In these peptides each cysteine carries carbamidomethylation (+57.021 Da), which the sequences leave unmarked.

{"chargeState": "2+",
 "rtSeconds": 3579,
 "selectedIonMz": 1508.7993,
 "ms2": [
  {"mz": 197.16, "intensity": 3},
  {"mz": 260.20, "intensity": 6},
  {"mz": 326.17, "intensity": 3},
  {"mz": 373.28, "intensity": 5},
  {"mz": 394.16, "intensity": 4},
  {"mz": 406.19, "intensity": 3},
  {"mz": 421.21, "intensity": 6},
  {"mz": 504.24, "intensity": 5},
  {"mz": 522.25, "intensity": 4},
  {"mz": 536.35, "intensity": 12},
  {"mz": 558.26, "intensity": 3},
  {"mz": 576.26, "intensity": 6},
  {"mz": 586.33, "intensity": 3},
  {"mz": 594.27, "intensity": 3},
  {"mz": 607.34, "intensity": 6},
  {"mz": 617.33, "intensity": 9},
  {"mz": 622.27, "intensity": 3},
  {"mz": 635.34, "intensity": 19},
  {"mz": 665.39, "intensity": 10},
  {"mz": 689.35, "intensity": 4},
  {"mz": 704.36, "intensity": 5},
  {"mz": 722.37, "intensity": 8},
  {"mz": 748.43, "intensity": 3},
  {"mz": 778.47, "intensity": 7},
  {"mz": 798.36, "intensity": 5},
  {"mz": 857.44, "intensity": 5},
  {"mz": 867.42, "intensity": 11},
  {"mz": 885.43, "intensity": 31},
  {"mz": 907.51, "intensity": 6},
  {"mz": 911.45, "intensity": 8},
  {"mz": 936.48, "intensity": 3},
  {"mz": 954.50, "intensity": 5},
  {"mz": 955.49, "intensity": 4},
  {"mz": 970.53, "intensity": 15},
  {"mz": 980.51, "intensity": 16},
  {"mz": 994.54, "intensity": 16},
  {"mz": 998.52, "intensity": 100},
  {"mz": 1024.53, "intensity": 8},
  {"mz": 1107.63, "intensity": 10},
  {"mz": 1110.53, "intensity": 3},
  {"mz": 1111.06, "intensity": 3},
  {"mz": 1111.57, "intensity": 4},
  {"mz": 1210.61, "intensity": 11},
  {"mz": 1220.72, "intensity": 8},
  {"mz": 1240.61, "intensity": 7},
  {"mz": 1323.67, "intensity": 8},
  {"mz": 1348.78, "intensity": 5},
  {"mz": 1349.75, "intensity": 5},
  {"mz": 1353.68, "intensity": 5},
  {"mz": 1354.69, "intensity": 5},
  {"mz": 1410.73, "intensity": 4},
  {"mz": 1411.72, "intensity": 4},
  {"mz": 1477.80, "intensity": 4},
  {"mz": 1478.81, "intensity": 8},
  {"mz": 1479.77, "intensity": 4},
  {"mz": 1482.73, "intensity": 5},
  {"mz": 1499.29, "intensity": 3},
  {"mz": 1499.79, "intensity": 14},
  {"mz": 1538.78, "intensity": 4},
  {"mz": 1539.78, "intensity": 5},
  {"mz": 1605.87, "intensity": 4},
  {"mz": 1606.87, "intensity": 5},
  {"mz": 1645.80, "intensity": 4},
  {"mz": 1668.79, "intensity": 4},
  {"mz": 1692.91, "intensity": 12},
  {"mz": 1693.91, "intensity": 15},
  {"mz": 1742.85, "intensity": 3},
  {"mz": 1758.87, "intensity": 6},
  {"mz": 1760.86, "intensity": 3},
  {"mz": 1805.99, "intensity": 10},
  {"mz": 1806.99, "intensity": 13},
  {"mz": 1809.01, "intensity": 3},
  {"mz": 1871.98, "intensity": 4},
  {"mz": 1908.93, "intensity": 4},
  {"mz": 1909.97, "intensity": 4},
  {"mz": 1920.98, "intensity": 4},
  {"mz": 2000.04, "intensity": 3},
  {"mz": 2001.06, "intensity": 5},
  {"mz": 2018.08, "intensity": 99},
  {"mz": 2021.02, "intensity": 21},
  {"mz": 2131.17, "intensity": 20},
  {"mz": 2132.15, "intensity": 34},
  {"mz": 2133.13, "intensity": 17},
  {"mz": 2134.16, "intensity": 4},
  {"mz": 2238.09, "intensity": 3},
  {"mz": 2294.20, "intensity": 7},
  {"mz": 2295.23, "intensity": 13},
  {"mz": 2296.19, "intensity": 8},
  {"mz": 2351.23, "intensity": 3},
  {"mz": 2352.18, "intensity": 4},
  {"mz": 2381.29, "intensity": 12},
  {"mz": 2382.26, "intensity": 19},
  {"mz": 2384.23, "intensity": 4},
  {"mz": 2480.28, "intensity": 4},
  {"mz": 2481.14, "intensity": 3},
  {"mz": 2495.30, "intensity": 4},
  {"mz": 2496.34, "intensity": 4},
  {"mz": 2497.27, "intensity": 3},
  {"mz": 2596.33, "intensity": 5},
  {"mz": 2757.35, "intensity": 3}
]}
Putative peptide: KYETLSYLPDLSEEQLLSEIEYLLK
Conf.: 0.90
Other contenders: none
Formula: C139H218N28O46
Calculated mass: 3015.5580 Da
Bonds covered: 20 of 24
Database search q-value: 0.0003
Protein: Ribulose bisphosphate carboxylase small subunit, chloroplastic (LOC107771723, Q84QE5)
Protein positions: 68-92
Neutral mass: 3015.584 Da
Stretches of unproven order: K1-E3, P9-D10, L24-K25
Ion assignments:
260.20,y2
326.17,LPD internal
373.28,y3
394.16,YET internal
406.19,IEY internal
421.21,b3
504.24,b4-18
522.25,b4
536.35,y4
607.34,a5
617.33,b5-18
635.34,b5
665.39,y5
704.36,b6-18
722.37,b6
778.47,y6
857.44,a7
867.42,b7-18
885.43,b7
907.51,y7
955.49,b16^2+
970.53,a8
980.51,b8-18
994.54,y8
998.52,b8
1107.63,y9
1111.06,b19-18^2+
1111.57,b19-18^2+ 13C
1210.61,b10
1220.72,y10
1323.67,b11
1348.78,y11
1354.69,y23-17^2+
1410.73,b12
1477.80,y12
1499.79,precursor-18^2+
1539.78,b13
1606.87,y13
1668.79,b14
1693.91,y14
1806.99,y15
1909.97,b16
2001.06,y17-18
2132.15,y18
2295.23,y19
2352.18,b20
2382.26,y20
2495.30,y21
2596.33,y22
2757.35,b23

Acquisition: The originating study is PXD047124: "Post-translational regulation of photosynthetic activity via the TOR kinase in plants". The sample is from Nicotiana benthamiana. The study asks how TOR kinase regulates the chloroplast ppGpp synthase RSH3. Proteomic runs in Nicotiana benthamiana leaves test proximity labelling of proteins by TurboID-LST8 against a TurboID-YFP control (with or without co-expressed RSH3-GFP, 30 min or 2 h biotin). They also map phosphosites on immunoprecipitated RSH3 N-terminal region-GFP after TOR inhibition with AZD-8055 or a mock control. Recorded for this sample: material: leaf; treatment: vehicle (DMSO). Cleaved with trypsin. Acquired on Q Exactive with HCD.